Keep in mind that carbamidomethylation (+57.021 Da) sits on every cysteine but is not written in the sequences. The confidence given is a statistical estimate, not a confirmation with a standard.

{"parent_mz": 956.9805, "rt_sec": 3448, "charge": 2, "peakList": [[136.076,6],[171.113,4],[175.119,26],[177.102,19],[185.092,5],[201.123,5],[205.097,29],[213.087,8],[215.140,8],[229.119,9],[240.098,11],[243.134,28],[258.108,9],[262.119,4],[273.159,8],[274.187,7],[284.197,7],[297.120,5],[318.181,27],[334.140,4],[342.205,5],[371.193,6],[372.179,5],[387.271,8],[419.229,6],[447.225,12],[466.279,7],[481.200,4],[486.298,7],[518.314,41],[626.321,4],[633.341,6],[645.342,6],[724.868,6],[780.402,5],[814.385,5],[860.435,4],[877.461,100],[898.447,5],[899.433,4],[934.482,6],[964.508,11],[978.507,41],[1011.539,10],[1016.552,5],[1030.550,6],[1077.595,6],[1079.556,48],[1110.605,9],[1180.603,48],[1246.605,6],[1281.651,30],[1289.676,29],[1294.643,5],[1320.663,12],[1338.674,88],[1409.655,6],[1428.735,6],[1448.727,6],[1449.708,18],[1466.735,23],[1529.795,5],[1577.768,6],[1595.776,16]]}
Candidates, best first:
1) GFIEQGTTTTPFDMLVR [secure, 99%]
Modifications: none
Elemental formula: C85H133N21O27S
Mass error: +3.3 ppm
Organism: Frankia alni
Matched peaks: y1 at 175.12 | a2 at 177.10 | b2 at 205.10 | int IE-CO at 215.14 | int EQ-H2O at 240.10 | int IE at 243.13 | int EQ at 258.11 | y2 at 274.19 | b3 at 318.18 | int IEQ at 371.19 | y3 at 387.27 | a4 at 419.23 | b4 at 447.23 | y4 at 518.31 | y5 at 633.34 | y13-H2O^2 at 724.87 | y6 at 780.40 | y7-NH3 at 860.44 | y7 at 877.46 | y8 at 978.51 | y9 at 1079.56 | y10 at 1180.60 | y11 at 1281.65 | y12-H2O at 1320.66 | y12 at 1338.67 | y13-H2O at 1448.73 | y13-NH3 at 1449.71 | y13 at 1466.74 | y14-H2O at 1577.77 | y14 at 1595.78

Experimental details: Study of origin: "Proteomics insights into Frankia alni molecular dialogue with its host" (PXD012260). Organism: Frankia alni ACN14a. Recorded for this sample: strain: ACN14a. The digesting enzyme was trypsin. Acquisition instrument: Q Exactive.